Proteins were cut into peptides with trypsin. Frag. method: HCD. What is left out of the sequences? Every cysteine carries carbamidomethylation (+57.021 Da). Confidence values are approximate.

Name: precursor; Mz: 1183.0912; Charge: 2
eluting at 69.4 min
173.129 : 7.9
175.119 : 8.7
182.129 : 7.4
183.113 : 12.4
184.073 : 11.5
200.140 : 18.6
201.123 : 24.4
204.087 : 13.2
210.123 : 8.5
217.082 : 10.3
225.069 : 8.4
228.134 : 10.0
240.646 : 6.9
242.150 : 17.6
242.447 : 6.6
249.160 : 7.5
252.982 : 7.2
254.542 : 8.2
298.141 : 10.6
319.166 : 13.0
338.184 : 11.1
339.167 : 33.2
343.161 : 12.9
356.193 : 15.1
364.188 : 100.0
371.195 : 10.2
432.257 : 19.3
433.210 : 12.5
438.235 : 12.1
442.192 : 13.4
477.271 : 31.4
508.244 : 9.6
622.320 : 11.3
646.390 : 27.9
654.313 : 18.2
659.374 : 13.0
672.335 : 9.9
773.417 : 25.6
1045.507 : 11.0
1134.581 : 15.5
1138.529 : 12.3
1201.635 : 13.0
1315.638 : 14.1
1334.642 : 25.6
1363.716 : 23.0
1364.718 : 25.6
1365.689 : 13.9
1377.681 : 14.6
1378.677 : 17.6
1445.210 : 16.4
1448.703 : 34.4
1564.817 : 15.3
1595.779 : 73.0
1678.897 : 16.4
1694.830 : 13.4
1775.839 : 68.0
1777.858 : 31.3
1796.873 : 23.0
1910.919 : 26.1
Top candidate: QVQVDTVFAQDEMIDTIGVTR - very strong, 99%
Mods: none | Formula: C101H165N27O36S | Calculated mass: 2364.1631 Da | Bonds covered: 11 of 20 | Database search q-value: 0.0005 | Order not shown by the fragments: Q1-V2, D5-T6, Q10-D11, E12-D15, T16-I17, G18-T20
Marked peaks:
175.119  y1+
200.140  a2+
210.123  b2-H2O+
228.134  b2+
338.184  b3-H2O+
339.167  b3-NH3+
343.161  internal-QVD
356.193  b3+
432.257  y4+
438.235  b4-NH3+
646.390  y6+
654.313  b6-NH3+
1134.581  y10+
1377.681  y12+
1378.677  y12+ 13C
1448.703  y13+
1595.779  y14+
1694.830  y15+
1777.858  y16-H2O+
1910.919  y17+